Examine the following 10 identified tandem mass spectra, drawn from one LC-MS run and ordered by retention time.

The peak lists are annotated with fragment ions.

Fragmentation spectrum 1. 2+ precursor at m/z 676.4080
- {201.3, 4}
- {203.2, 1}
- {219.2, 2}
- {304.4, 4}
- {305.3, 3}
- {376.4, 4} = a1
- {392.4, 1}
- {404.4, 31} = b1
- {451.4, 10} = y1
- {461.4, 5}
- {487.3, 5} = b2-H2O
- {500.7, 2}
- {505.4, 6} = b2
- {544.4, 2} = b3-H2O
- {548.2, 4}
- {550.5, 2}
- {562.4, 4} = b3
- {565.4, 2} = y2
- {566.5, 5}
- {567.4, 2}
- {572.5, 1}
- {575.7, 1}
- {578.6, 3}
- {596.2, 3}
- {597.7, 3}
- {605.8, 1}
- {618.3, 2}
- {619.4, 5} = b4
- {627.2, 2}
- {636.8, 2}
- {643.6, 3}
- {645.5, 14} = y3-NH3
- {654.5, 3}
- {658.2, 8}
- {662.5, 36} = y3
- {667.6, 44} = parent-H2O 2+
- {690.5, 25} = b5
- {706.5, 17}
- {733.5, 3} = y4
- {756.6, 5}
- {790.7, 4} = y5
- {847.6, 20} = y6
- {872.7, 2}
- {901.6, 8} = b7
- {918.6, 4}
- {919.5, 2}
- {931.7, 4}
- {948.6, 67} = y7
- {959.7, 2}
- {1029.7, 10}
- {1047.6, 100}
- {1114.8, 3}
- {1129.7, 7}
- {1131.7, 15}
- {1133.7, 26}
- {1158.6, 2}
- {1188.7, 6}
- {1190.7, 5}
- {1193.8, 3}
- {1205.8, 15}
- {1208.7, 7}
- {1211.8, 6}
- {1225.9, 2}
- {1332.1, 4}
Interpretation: [iTRAQ8plex]-VTGGAPNK[iTRAQ8plex] [firm]
Mods: an iTRAQ 8-plex tag on the N-terminus and an iTRAQ 8-plex tag on K8; Theoretical neutral mass: 1350.8081 Da; Precursor mass error: -4.9 ppm; Measured neutral mass: 1350.801 Da

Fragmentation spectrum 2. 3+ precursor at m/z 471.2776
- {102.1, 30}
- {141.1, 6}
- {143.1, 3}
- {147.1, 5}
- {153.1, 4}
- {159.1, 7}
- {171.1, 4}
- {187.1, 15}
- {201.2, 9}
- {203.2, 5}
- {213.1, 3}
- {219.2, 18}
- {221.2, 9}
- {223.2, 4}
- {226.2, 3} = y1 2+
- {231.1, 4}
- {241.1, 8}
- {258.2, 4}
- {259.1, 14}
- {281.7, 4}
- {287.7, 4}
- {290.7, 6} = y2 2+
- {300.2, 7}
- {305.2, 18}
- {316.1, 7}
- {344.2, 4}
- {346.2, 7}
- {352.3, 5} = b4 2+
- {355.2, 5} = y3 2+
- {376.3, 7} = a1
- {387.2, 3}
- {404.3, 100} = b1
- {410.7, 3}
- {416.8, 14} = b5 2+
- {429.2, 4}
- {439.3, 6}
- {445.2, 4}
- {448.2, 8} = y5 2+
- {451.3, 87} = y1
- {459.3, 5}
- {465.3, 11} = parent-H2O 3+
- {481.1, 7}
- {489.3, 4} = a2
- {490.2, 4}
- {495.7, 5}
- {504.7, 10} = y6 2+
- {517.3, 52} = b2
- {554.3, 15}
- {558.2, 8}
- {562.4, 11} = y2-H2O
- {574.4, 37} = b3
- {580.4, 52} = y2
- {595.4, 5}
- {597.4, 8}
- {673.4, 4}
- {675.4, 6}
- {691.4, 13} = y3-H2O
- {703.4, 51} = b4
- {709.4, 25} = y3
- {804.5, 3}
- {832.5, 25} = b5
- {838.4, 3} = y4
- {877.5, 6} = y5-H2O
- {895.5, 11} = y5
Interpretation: [iTRAQ8plex]-VLGEEEK[iTRAQ8plex] [firm]
Mods: an iTRAQ 8-plex tag on the N-terminus and an iTRAQ 8-plex tag on K7; Theoretical neutral mass: 1410.8180 Da; Precursor mass error: -4.9 ppm; Measured neutral mass: 1410.811 Da

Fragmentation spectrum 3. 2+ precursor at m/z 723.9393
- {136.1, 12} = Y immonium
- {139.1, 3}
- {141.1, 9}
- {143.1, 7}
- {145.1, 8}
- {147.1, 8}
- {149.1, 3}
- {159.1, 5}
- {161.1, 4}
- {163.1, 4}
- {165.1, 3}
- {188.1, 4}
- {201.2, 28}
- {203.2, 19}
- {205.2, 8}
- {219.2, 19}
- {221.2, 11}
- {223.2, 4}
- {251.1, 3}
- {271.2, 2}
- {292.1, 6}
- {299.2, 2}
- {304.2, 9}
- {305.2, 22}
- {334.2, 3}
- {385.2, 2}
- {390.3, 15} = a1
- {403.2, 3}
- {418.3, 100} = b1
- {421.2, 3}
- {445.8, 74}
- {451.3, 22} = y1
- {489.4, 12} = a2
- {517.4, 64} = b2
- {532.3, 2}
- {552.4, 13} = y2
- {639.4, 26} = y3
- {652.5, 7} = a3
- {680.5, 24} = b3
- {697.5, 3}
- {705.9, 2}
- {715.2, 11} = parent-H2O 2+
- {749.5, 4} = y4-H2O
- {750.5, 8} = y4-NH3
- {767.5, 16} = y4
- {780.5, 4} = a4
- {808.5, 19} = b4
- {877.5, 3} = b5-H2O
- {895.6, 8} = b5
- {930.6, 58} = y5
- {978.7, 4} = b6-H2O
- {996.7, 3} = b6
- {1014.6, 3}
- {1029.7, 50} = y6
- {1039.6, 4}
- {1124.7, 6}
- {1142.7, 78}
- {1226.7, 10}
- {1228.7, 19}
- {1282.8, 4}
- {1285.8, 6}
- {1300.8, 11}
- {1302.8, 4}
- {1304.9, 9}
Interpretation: [iTRAQ8plex]-LVYQSTK[iTRAQ8plex] [firm]
Mods: an iTRAQ 8-plex tag on the N-terminus and an iTRAQ 8-plex tag on K7; Theoretical neutral mass: 1445.8703 Da; Precursor mass error: -4.3 ppm; Measured neutral mass: 1445.864 Da

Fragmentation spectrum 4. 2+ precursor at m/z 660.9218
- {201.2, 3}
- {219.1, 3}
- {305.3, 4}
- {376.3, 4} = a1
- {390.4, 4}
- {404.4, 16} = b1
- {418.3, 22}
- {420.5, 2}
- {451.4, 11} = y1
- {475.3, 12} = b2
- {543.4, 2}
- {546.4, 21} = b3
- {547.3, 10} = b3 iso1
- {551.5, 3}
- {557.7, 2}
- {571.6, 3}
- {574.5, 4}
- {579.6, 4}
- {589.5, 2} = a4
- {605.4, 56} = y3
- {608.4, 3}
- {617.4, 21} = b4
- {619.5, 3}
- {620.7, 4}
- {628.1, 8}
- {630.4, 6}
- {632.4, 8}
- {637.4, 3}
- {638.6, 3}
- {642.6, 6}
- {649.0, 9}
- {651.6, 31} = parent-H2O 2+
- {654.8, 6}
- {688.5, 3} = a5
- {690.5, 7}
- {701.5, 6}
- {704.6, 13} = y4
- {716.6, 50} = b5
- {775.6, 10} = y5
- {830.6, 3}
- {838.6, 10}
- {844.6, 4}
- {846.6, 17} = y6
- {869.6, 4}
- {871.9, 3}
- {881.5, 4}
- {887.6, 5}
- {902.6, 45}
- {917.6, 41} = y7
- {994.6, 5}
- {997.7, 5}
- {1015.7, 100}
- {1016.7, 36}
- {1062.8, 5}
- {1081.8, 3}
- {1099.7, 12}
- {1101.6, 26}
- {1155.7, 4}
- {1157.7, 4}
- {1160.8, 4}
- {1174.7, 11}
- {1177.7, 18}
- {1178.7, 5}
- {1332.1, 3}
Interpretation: [iTRAQ8plex]-VAAAVPGK[iTRAQ8plex] [firm]
Mods: an iTRAQ 8-plex tag on the N-terminus and an iTRAQ 8-plex tag on K8; Theoretical neutral mass: 1319.8386 Da; Precursor mass error: -7.3 ppm; Measured neutral mass: 1319.829 Da

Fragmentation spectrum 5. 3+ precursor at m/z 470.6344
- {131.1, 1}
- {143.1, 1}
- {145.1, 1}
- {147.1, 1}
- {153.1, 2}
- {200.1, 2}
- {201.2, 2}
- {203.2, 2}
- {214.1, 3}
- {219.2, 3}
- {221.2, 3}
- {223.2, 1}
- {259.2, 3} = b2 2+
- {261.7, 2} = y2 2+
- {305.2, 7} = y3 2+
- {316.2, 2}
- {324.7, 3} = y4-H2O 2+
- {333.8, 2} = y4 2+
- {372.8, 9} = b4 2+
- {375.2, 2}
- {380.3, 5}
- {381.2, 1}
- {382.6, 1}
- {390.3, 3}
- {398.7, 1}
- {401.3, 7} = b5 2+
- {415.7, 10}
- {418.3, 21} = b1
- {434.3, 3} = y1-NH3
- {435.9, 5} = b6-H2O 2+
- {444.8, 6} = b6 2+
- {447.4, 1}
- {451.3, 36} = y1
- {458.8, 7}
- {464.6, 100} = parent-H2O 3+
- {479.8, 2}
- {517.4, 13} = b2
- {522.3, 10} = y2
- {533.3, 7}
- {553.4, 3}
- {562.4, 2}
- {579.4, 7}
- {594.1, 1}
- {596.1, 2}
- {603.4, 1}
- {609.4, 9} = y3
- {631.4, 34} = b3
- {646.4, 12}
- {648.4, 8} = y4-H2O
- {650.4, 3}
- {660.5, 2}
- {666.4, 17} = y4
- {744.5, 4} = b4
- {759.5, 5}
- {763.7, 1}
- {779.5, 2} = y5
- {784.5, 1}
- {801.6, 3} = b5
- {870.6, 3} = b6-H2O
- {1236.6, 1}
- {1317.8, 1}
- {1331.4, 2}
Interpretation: [iTRAQ8plex]-IVNLGSAK[iTRAQ8plex] [firm]
Mods: an iTRAQ 8-plex tag on the N-terminus and an iTRAQ 8-plex tag on K8; Theoretical neutral mass: 1408.8863 Da; Precursor mass error: -3.5 ppm; Measured neutral mass: 1408.881 Da

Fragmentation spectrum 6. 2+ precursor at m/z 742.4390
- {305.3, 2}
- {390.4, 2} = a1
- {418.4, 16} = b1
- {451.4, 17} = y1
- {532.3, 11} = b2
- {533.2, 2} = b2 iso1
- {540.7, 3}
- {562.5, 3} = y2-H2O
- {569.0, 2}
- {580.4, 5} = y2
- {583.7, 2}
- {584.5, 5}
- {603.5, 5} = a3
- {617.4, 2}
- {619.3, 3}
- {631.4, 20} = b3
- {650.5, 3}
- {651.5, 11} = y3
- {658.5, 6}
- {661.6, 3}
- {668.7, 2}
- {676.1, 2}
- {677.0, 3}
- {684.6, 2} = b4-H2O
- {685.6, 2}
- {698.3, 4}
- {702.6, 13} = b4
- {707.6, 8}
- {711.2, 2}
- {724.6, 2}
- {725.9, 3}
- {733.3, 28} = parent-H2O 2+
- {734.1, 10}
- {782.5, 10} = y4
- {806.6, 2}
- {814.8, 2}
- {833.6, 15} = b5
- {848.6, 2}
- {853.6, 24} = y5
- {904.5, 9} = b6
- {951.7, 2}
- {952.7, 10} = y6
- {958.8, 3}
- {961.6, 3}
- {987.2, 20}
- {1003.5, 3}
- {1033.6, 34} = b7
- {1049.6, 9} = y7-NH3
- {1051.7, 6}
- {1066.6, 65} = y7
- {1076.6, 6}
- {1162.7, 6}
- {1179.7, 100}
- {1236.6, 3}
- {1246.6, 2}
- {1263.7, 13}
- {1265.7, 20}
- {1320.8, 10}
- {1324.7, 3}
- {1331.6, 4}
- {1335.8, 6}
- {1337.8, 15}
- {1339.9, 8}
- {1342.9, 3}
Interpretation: [iTRAQ8plex]-INVAMAEK[iTRAQ8plex] [firm]
Mods: an iTRAQ 8-plex tag on the N-terminus and an iTRAQ 8-plex tag on K8; Theoretical neutral mass: 1482.8690 Da; Precursor mass error: -3.7 ppm; Measured neutral mass: 1482.863 Da

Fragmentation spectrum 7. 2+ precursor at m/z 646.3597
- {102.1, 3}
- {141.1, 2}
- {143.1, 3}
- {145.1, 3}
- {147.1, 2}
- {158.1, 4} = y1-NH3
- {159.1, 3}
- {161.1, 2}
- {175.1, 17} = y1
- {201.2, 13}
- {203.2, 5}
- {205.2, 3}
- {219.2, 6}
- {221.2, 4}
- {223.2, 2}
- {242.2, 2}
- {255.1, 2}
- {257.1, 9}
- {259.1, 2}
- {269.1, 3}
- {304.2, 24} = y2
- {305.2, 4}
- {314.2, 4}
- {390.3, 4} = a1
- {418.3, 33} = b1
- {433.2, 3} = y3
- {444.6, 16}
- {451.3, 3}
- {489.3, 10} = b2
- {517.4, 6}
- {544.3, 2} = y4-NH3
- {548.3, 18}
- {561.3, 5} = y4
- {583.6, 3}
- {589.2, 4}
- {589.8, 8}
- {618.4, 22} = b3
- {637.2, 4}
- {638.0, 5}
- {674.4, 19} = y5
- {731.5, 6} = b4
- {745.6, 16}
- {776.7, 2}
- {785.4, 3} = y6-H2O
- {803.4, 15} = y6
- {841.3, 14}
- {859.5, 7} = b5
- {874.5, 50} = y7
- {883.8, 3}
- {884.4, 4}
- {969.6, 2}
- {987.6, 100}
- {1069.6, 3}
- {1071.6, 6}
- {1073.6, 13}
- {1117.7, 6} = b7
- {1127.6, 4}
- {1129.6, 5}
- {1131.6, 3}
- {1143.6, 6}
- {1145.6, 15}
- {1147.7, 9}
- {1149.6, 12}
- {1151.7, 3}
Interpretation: [iTRAQ8plex]-LAELQEER [firm]
Mods: an iTRAQ 8-plex tag on the N-terminus; Theoretical neutral mass: 1290.7086 Da; Precursor mass error: -2.9 ppm; Measured neutral mass: 1290.705 Da

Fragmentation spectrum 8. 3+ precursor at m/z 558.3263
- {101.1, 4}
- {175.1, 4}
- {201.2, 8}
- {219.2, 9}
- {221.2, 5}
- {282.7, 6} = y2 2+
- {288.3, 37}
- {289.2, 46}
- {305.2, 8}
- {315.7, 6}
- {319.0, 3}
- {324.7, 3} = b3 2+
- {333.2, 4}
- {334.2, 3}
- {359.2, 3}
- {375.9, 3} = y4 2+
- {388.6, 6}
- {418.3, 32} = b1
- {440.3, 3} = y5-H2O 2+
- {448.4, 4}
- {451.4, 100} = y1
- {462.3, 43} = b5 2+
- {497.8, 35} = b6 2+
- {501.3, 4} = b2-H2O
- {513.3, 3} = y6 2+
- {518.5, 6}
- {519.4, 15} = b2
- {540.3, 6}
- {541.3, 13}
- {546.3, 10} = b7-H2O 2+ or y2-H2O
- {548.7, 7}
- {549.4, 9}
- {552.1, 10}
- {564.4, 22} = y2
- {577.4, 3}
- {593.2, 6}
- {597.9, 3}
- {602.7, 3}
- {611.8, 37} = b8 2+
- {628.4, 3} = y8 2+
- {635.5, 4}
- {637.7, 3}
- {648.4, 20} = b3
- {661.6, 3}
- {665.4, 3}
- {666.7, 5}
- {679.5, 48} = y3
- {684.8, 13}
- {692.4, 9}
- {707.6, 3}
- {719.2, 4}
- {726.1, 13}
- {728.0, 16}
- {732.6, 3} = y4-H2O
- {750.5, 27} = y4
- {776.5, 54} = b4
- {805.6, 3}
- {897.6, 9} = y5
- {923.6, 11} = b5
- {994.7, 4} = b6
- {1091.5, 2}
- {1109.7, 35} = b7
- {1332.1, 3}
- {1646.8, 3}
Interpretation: [iTRAQ8plex]-ITEQFADLK[iTRAQ8plex] [firm]
Mods: an iTRAQ 8-plex tag on the N-terminus and an iTRAQ 8-plex tag on K9; Theoretical neutral mass: 1671.9657 Da; Precursor mass error: -5.1 ppm; Measured neutral mass: 1671.957 Da

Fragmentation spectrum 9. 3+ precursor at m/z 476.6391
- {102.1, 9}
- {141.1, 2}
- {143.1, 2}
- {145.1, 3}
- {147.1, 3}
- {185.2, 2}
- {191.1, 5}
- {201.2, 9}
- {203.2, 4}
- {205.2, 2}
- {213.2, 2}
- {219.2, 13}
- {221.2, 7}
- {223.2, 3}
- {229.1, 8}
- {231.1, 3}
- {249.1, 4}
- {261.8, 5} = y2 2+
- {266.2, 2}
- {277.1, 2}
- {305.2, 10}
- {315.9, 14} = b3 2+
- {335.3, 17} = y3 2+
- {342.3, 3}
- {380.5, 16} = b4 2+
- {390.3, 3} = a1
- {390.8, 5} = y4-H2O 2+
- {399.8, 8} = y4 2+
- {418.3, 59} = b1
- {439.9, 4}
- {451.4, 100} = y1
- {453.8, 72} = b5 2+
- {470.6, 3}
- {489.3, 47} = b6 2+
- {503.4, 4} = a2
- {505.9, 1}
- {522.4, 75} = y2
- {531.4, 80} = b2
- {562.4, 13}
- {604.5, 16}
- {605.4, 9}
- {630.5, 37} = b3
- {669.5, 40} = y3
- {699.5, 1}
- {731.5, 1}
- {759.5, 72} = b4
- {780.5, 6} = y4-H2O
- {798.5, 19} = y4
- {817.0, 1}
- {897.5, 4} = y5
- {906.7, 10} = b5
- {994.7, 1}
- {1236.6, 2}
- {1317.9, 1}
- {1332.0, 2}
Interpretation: [iTRAQ8plex]-IIVEFAK[iTRAQ8plex] [firm]
Mods: an iTRAQ 8-plex tag on the N-terminus and an iTRAQ 8-plex tag on K7; Theoretical neutral mass: 1426.9009 Da; Precursor mass error: -3.8 ppm; Measured neutral mass: 1426.895 Da

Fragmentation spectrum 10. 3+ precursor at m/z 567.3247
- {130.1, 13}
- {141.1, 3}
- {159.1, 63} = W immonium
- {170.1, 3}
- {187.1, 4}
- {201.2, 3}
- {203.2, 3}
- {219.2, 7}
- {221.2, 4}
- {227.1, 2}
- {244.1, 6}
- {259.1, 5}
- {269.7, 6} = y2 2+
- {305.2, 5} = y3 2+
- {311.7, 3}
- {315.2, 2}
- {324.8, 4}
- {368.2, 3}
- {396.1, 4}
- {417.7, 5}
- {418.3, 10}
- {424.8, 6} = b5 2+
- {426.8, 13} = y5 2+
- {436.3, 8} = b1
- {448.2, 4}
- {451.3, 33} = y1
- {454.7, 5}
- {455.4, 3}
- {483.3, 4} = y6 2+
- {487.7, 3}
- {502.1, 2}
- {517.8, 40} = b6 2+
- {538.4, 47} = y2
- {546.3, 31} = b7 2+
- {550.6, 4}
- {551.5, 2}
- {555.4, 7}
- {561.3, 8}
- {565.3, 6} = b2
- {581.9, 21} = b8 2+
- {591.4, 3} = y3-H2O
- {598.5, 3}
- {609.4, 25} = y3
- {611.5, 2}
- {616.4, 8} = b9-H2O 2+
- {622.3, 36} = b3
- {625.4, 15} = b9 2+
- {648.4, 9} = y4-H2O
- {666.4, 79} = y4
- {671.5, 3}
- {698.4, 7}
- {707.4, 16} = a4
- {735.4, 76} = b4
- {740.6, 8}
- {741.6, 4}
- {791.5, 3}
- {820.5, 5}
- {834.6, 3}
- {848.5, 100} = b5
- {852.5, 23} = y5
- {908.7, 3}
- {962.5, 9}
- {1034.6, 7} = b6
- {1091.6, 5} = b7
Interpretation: [iTRAQ8plex]-MEGLLWGASK[iTRAQ8plex] [firm]
Mods: an iTRAQ 8-plex tag on the N-terminus and an iTRAQ 8-plex tag on K10; Theoretical neutral mass: 1698.9588 Da; Precursor mass error: -3.9 ppm; Measured neutral mass: 1698.952 Da

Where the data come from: Organism: Vitis vinifera. The study examines how RNAi knockdown of the grape ASR gene VvMSA affects the nuclear proteome of embryogenic cells. Nuclear proteins from wild-type and VvMSA-RNAi cells, four biological replicates each, were split into three sequential extraction fractions. Each fraction set was compared by iTRAQ 8-plex after SCX peptide fractionation. Protein cleavage by trypsin. The experiment used LTQ Orbitrap Velos as its mass spectrometer. The fragment scans are low resolution (about ±0.5 m/z).